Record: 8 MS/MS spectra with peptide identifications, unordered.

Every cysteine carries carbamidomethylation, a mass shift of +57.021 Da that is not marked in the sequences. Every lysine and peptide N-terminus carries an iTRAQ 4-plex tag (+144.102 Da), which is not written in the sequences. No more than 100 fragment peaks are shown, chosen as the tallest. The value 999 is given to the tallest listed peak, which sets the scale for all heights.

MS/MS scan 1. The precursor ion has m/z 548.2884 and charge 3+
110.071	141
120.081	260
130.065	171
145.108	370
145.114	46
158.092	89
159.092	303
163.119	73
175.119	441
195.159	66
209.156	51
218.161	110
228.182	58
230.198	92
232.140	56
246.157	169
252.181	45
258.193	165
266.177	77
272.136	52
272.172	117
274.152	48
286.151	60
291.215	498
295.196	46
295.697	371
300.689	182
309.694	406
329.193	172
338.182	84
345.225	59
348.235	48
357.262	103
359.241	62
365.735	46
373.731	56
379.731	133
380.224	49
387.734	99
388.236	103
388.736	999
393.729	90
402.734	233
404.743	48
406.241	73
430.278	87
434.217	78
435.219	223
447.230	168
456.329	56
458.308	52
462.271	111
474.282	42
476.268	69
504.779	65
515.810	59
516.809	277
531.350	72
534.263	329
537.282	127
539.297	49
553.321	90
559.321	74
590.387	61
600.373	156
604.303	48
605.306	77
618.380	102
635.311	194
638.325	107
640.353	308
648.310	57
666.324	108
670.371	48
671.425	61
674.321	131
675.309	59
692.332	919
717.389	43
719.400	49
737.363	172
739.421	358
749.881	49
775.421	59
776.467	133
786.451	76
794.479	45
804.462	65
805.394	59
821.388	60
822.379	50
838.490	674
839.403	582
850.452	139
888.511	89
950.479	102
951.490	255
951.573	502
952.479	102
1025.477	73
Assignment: KNSWFGTSGSQR 99%
Fragment assignments:
* 692.33 = y7
* 839.40 = y8
* 175.12 = y1
* 309.69 = b3^2
* 145.11 = tag ion
* 534.26 = y5
* 159.09 = imm(W)
* 120.08 = imm(F)
* 402.73 = b4^2
* 635.31 = y6
* 300.69 = b3-H2O^2
* 447.23 = y4
* 600.37 = b3-H2O
* 776.47 = a4
* 674.32 = y7-H2O
* 618.38 = b3
* 393.73 = b4-H2O^2
* 158.09 = y1-NH3
* 266.18 = b2^2
* 786.45 = b4-H2O
* 1025.48 = y9
* 531.35 = b2
* 476.27 = b5^2
* 804.46 = b4
* 504.78 = b6^2
* 590.39 = a3
* 286.15 = y2-NH3
* 821.39 = y8-H2O
* 675.31 = y7-NH3
* 209.16 = b1^2
* 822.38 = y8-NH3

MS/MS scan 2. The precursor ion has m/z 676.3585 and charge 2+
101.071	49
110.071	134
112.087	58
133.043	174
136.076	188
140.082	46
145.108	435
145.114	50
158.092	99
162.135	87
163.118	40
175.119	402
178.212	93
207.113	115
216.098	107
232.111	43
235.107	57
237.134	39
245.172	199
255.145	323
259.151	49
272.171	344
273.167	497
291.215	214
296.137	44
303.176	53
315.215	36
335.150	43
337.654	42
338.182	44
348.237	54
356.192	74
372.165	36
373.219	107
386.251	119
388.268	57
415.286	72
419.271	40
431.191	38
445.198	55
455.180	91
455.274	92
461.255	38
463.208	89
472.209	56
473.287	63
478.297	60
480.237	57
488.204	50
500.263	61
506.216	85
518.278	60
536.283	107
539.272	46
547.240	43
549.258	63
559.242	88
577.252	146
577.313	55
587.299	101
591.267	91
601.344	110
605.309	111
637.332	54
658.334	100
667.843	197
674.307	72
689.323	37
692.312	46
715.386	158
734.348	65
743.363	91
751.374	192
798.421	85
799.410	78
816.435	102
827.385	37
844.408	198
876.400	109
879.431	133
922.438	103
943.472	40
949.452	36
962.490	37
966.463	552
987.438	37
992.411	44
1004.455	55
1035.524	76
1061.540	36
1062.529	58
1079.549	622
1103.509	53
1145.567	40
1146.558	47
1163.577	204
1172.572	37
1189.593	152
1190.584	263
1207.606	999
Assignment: QLSQNTYTPR 99%
Fragment assignments:
* 1079.55 = y9
* 966.46 = y8
* 273.17 = b1
* 145.11 = tag ion
* 175.12 = y1
* 272.17 = y2
* 255.15 = y2-NH3
* 245.17 = a1
* 667.84 = prec-NH3^2
* 751.37 = y6
* 136.08 = imm(Y)
* 715.39 = b5
* 879.43 = y7
* 386.25 = b2
* 601.34 = b4
* 536.28 = y4
* 373.22 = y3
* 216.10 = int(SQ)
* 816.44 = b6
* 158.09 = y1-NH3
* 455.27 = b3-H2O
* 798.42 = b6-H2O
* 799.41 = b6-NH3
* 356.19 = y3-NH3
* 734.35 = y6-NH3
* 473.29 = b3
* 518.28 = y4-H2O
* 112.09 = imm(R-NH3)
* 1062.53 = b8-H2O
* 637.33 = y5
* 101.07 = imm(Q)
* 431.19 = int(SQNT)
* 1061.54 = y9-H2O

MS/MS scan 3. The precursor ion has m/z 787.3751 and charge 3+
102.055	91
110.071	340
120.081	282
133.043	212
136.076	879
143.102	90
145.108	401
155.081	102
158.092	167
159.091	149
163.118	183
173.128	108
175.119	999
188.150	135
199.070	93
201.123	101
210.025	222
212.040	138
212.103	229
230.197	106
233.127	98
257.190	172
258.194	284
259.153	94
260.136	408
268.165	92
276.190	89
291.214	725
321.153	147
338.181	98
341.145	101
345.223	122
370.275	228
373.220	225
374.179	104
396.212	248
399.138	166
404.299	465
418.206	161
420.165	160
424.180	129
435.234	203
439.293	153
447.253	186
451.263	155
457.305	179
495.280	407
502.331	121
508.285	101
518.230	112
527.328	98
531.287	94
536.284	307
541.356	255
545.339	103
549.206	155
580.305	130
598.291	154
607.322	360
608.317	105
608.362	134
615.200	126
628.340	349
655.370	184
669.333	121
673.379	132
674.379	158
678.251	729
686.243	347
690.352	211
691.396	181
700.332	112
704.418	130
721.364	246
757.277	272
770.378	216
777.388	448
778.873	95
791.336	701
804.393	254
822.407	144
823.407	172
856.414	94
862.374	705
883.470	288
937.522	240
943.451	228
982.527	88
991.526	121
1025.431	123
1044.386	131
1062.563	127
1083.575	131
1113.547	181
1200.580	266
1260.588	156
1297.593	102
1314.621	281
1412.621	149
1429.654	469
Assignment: CDEELAYCLAGTEYHLK 98%
Fragment assignments:
* 136.08 = imm(Y)
* 678.25 = b4
* 291.21 = y1
* 862.37 = b6
* 791.34 = b5
* 404.30 = y2
* 145.11 = tag ion
* 110.07 = imm(H)
* 541.36 = y3
* 133.04 = imm(C(cam))
* 420.17 = b2
* 549.21 = b3
* 704.42 = y4
* 1062.56 = y8
* 1025.43 = b7
* 991.53 = y7
* 102.06 = imm(E)

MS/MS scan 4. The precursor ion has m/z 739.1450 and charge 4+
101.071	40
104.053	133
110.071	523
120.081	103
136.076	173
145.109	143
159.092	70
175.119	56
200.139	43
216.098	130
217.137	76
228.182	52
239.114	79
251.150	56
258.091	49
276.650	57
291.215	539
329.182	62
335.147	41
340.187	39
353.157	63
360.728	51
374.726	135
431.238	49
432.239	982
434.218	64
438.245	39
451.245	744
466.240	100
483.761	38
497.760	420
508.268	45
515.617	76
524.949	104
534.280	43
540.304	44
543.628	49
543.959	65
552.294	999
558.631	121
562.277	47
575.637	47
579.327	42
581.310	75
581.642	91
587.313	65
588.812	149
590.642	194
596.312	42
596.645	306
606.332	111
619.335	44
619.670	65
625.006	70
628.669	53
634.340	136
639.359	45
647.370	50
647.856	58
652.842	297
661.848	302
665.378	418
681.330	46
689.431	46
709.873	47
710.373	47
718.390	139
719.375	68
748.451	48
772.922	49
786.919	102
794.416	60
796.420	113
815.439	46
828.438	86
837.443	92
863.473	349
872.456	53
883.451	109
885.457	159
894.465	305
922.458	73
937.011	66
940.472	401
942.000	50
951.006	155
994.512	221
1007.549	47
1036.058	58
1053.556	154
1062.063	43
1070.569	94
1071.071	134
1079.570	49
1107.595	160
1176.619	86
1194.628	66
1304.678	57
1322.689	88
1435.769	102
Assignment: TKTEDMISQLHTNLLGSMLTCK 99%
Fragment assignments:
* 552.29 = y3
* 432.24 = b5^2
* 451.25 = y2
* 291.22 = y1
* 110.07 = imm(H)
* 497.76 = b6^2
* 665.38 = y4
* 940.47 = y7
* 863.47 = b5
* 596.65 = b13^3
* 894.47 = b13^2
* 661.85 = b9^2
* 652.84 = b9-H2O^2
* 994.51 = b6
* 1107.60 = b7
* 885.46 = b13-H2O^2
* 951.01 = b14^2
* 1053.56 = y8
* 588.81 = b8-H2O^2
* 145.11 = tag ion
* 718.39 = b10^2
* 634.34 = b14^3
* 374.73 = b4^2
* 1071.07 = b17-NH3^2
* 104.05 = imm(M)
* 216.10 = int(SQ)
* 558.63 = b12^3
* 796.42 = y5
* 883.45 = y6
* 524.95 = b11^3
* 786.92 = b11^2
* 1435.77 = b10
* 466.24 = int(SQLH)
* 1070.57 = b17-H2O^2
* 837.44 = b12^2
* 1322.69 = b9
* 828.44 = b12-H2O^2
* 1176.62 = b8-H2O
* 239.11 = int(HT)
* 922.46 = y7-H2O
* 1194.63 = b8
* 587.31 = y14^3
* 434.22 = y2-NH3
* 353.16 = int(HTN)
* 329.18 = int(ISQ)
* 1036.06 = b16^2
* 276.65 = y3^2
* 1304.68 = b9-H2O
* 251.15 = int(LH)
* 942.00 = b14-H2O^2
* 647.37 = y4-H2O
* 1079.57 = b17^2
* 748.45 = b4
* 710.37 = b10-NH3^2+i
* 709.87 = b10-NH3^2
* 1007.55 = b15^2
* 534.28 = y3-H2O
* 335.15 = int(HTN-H2O)
* 101.07 = imm(Q)

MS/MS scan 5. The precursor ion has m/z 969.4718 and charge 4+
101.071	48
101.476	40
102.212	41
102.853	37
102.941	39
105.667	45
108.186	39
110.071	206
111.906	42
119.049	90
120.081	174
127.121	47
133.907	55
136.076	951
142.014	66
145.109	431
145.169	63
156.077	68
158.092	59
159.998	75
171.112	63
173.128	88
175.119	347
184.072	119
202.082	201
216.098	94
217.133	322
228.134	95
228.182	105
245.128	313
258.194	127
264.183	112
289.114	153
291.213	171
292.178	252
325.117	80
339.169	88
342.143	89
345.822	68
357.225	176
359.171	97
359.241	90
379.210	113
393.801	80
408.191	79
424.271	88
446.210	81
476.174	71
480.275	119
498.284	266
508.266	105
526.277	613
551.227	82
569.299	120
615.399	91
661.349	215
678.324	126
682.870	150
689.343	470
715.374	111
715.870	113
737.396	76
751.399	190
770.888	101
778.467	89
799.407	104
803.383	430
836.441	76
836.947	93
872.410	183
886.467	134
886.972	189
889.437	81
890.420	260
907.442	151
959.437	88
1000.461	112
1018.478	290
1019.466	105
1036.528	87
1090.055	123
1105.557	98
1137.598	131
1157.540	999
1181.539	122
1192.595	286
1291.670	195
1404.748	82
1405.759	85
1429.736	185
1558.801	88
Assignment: FSFYNSQYSNSLNPFYTLQKPTCGYLYQR 99%
Fragment assignments:
* 1157.54 = y9
* 136.08 = imm(Y)
* 526.28 = b3
* 689.34 = b4
* 145.11 = tag ion
* 803.38 = b5
* 175.12 = y1
* 217.13 = int(PF-CO)
* 245.13 = int(PF)
* 1018.48 = b7
* 498.28 = a3
* 890.42 = b6
* 292.18 = b1
* 661.35 = a4
* 202.08 = int(NS)
* 886.97 = y13^2+i
* 1429.74 = y10
* 872.41 = b6-H2O
* 120.08 = imm(F)
* 289.11 = int(SNS)
* 886.47 = y13^2
* 1090.06 = y16^2
* 1181.54 = b8
* 184.07 = int(NS-H2O)
* 715.87 = y10^2+i
* 379.21 = b2
* 264.18 = a1
* 1000.46 = b7-H2O
* 715.37 = y10^2
* 508.27 = b3-H2O
* 799.41 = y6
* 770.89 = y11-NH3^2
* 359.17 = int(NPF)
* 228.13 = int(LN)
* 216.10 = int(SQ)
* 615.40 = int(TLQK)
* 959.44 = y7
* 408.19 = int(PFY)
* 158.09 = y1-NH3
* 101.07 = imm(Q)

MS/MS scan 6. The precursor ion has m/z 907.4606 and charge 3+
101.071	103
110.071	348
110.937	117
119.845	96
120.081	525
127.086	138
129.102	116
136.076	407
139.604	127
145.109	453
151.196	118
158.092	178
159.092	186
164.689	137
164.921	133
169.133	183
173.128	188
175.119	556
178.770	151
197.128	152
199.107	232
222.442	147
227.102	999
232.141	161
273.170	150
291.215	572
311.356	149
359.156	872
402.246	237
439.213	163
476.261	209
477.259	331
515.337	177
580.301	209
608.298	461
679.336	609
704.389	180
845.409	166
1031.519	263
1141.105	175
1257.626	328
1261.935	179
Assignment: QFGMAPSIGPVSFPEAQEGLMGIGR 90%
Fragment assignments:
* 679.34 = b5
* 175.12 = y1
* 120.08 = imm(F)
* 608.30 = b4
* 145.11 = tag ion
* 477.26 = b3
* 1257.63 = y12
* 402.25 = y4
* 580.30 = a4
* 158.09 = y1-NH3
* 845.41 = b7-H2O
* 232.14 = y2
* 273.17 = b1
* 101.07 = imm(Q)

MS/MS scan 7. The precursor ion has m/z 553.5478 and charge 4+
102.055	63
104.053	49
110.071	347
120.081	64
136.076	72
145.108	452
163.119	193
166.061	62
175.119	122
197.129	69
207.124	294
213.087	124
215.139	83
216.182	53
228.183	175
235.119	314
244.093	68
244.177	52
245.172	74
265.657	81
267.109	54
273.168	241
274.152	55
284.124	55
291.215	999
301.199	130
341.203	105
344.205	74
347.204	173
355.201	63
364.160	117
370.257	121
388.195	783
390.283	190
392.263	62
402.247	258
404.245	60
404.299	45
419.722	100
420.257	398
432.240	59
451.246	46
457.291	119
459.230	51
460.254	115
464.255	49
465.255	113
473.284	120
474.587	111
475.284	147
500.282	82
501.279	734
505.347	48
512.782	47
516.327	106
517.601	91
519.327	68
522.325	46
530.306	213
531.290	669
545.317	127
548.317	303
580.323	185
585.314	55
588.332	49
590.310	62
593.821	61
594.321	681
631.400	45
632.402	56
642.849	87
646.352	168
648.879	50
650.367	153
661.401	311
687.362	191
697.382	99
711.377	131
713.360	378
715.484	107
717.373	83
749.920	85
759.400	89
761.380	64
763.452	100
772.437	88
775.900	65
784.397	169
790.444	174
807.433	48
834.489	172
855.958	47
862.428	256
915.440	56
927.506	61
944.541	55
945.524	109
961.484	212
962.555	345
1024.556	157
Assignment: QDLPDAMKPHEIQEK 99%
Fragment assignments:
* 291.22 = y1
* 388.20 = b2
* 501.28 = b3
* 594.32 = b8^2
* 531.29 = y3-NH3
* 145.11 = tag ion
* 420.26 = y2
* 713.36 = b5
* 110.07 = imm(H)
* 235.12 = int(PH)
* 661.40 = y4
* 548.32 = y3
* 207.12 = int(PH-CO)
* 402.25 = y2-H2O
* 273.17 = b1
* 530.31 = y3-H2O
* 687.36 = int(PDAMK)
* 580.32 = b4-H2O
* 790.44 = y5
* 784.40 = b6
* 1024.56 = y7
* 475.28 = int(AMK)
* 711.38 = b10^2
* 213.09 = int(PD)
* 370.26 = int(KP)
* 473.28 = a3
* 364.16 = int(PHE)
* 474.59 = b10^3
* 517.60 = b11^3
* 772.44 = y5-H2O
* 642.85 = b9^2
* 749.92 = y10^2
* 500.28 = y10^3
* 265.66 = y3-H2O^2
* 245.17 = a1
* 775.90 = b11^2
* 102.06 = imm(E)
* 590.31 = int(DAMK)
* 927.51 = y6
* 404.25 = int(MK)
* 915.44 = b7
* 284.12 = int(PDA)
* 585.31 = b8-H2O^2
* 267.11 = int(HE)
* 648.88 = y8^2
* 464.26 = y6^2
* 104.05 = imm(M)
* 807.43 = y11^2
* 855.96 = y12^2
* 512.78 = y7^2

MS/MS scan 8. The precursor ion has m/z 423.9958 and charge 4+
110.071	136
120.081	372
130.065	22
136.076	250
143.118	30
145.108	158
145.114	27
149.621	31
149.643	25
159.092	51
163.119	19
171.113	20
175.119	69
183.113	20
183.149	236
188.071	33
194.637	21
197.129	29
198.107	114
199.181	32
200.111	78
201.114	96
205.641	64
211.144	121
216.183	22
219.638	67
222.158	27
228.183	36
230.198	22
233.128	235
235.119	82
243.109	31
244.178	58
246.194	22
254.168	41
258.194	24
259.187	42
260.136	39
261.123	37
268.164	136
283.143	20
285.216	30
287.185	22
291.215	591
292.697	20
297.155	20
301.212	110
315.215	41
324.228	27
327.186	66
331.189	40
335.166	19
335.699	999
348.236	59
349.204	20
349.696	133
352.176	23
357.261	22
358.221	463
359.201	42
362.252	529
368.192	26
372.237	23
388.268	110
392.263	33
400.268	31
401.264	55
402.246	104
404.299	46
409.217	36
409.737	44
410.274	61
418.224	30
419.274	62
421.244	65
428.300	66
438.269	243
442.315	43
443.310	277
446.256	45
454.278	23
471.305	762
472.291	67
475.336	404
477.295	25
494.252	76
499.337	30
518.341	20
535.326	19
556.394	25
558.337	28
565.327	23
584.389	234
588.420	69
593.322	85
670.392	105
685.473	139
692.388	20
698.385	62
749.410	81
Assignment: WYVVGLAGNAVQK 90%
Fragment assignments:
* 291.22 = y1
* 136.08 = imm(Y)
* 145.11 = tag ion
* 402.25 = y2-NH3
* 593.32 = b3
* 749.41 = b5
* 494.25 = b2
* 419.27 = y2
* 401.26 = y2-H2O
* 159.09 = imm(W)
* 331.19 = b1
* 565.33 = a3
* 692.39 = b4
* 518.34 = y3

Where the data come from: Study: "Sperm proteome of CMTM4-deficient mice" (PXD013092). The sample comes from Mus musculus. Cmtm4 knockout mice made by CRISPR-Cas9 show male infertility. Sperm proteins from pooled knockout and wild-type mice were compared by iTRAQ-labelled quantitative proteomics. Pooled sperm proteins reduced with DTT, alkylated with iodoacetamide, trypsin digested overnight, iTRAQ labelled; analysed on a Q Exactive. Experimental condition: material: sperm; itraq mix: Cmtm4 knockout and wild type. The digest was prepared with trypsin. Instrument for these spectra: Q Exactive.